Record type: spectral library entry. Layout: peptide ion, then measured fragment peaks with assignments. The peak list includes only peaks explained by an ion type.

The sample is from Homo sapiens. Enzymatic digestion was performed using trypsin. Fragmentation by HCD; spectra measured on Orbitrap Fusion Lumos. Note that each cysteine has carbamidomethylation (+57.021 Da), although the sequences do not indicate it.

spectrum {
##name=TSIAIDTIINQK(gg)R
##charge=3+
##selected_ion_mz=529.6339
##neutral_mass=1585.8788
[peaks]
161.092 <28> <a2>
175.119 <30> <y1>
189.087 <16> <b2>
284.159 <22> <b3-H2O>
545.312 <25> <y3>
642.333 <17> <y4-NH3>
659.362 <79> <y4>
684.354 <24> <b7-H2O>
772.443 <100> <y5>
986.574 <19> <y7>
1101.599 <33> <y8>
}
Estimated probability: 99%

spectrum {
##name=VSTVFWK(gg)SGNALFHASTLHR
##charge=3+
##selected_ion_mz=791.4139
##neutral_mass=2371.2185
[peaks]
175.118 <11> <y1>
270.145 <56> <b3-H2O>
288.155 <13> <b3>
369.212 <14> <b4-H2O>
411.224 <17> <y7 2+>
613.343 <12> <y5>
662.356 <16> <y12 2+>
684.378 <27> <y6>
705.866 <39> <y13 2+>
706.368 <45> <y13 2+ iso1>
821.427 <21> <y7>
826.936 <56> <y14 2+>
827.436 <62> <y14 2+ iso1>
911.466 <18> <y15-NH3 2+>
919.975 <74> <y15 2+>
968.504 <36> <y8>
993.510 <58> <y16 2+>
994.009 <100> <y16 2+ iso1>
1410.729 <38> <y13>
}
Estimated probability: 99%